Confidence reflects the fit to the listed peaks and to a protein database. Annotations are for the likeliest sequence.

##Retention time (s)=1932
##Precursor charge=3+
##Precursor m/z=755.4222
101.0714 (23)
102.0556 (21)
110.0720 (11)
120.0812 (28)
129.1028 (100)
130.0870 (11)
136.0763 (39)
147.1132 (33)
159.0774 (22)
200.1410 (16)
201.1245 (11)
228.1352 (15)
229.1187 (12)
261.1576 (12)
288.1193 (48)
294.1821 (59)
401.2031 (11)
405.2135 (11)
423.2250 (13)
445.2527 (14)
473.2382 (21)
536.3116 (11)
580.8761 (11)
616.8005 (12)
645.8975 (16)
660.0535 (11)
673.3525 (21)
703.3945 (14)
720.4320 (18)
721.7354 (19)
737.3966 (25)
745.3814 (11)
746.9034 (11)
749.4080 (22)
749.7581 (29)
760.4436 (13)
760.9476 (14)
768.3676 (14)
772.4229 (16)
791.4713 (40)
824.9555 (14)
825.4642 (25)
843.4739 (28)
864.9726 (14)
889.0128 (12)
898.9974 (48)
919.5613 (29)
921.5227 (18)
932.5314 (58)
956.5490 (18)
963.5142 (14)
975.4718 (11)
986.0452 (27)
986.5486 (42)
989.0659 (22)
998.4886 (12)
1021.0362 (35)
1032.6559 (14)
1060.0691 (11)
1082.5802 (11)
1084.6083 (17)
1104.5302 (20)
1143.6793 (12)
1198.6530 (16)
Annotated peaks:
| m/z | ion |
|---|---|
| 102.0556 | imm. E |
| 120.0812 | imm. F |
| 129.1028 | y1-18 |
| 130.0870 | y1-17 |
| 147.1132 | y1 |
| 159.0774 | b2 |
| 200.1410 | internal-KA |
| 201.1245 | internal-LS |
| 288.1193 | b3 |
| 294.1821 | y2 |
| 401.2031 | b4 |
| 405.2135 | y3-18 |
| 423.2250 | y3 |
| 536.3116 | y4 |
| 580.8761 | y10^2+ |
| 616.8005 | b11^2+ |
| 673.3525 | b12^2+ |
| 703.3945 | y6-17 |
| 720.4320 | y6 |
| 721.7354 | y19^3+ |
| 737.3966 | b13^2+ |
| 745.3814 | b7 |
| 749.4080 | prec-18^3+ |
| 760.4436 | y13^2+ |
| 760.9476 | y13^2+ isotope |
| 791.4713 | y7 |
| 824.9555 | y14^2+ |
| 825.4642 | y14^2+ isotope |
| 864.9726 | b16^2+ |
| 889.0128 | y15^2+ |
| 919.5613 | y8 |
| 921.5227 | b17^2+ |
| 932.5314 | y16^2+ |
| 975.4718 | b9 |
| 986.0452 | b18^2+ |
| 986.5486 | b18^2+ isotope |
| 989.0659 | y17^2+ |
| 1032.6559 | y9 |
ID: TGELSKETEEKLKAAIIEFK, probability 99%
Modified residues: none
Molecular formula: C101H170N24O34
Precursor mass error: +6.0 ppm
Explained intensity: 65%
Bond coverage: 17 of 19
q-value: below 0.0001
From protein: ATP synthase subunit alpha (atpA, A0A1M6HP06)

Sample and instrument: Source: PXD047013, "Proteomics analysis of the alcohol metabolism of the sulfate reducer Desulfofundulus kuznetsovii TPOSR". The sample is from Desulfofundulus sp. TPOSR. Conditions of this sample: strain: TPOSR (DSM 110707); genome: GCF_011393055.1; material: cells; treatment: lactate (20 mM) as electron donor; time: mid-exponential phase. The peptides result from digestion with trypsin. Precursors were fragmented using HCD; instrument: Orbitrap Exploris 480.